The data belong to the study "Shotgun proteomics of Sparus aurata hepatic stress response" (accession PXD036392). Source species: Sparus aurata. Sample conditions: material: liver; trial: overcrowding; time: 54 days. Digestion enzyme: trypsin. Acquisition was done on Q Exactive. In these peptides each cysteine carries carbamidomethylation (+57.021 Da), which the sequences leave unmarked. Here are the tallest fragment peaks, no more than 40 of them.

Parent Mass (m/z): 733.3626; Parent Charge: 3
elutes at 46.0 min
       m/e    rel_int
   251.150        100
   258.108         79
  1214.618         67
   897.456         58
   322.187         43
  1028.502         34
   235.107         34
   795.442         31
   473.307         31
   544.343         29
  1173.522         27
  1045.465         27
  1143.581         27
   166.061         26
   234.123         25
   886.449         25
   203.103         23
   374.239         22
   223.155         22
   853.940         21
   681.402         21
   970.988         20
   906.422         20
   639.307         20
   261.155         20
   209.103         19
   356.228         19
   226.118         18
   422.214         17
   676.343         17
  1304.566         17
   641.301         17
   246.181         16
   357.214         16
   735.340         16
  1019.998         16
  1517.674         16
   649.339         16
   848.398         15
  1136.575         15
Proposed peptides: {"AADFSGRPQDQMVNHAVQVK": "99%"}
Chemical formula: C93H148N30O30S | Calculated mass: 2197.0698 Da | Source protein: Cytochrome P450, family 2, subfamily X, polypeptide 9 (LOC115586055, A0A671VMC7) | Residues: 90-109 | Taxon: Sparus aurata | Order taken from the database: G6-D10, V19-K20
Ion assignments: b3 = 258.108, y16^2 = 897.456, y18^2 = 1028.502, int(FS) = 235.107, y7 = 795.442, y4 = 473.307, y5 = 544.343, b11 = 1173.522, b10 = 1045.465, y3 = 374.239, y15^2 = 853.940, y6 = 681.402, y17^2 = 970.988, int(HA) = 209.103, y3-18 = 356.228, int(PQ) = 226.118, int(VNHA) = 422.214, b12 = 1304.566, y2 = 246.181, y3-17 = 357.214, y18-17^2 = 1019.998, b14 = 1517.674, y10-17 = 1136.575